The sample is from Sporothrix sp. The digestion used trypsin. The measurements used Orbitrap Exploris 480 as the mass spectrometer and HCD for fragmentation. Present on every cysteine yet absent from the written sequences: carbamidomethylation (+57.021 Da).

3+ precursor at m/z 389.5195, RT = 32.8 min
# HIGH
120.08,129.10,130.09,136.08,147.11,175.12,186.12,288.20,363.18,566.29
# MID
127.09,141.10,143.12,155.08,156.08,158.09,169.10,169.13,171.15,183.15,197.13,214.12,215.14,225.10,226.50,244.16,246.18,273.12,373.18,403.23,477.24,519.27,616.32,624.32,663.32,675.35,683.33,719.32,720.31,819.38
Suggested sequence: YSHYPGVGMR
Est. probability: 0.90
Calculated monoisotopic mass: 1165.5339 Da; Precursor error: +2.4 ppm; Explained intensity: 22%; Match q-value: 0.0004; Precursor neutral mass: 1165.537 Da; Order taken from the database: Y1-Y4, G6-V7, G8-M9
Ion assignments: imm Y (136.08); y1-NH3 (158.09); y1 (175.12); internal-GVG (214.12); y3 (363.18); y5 (519.27); y6 (616.32)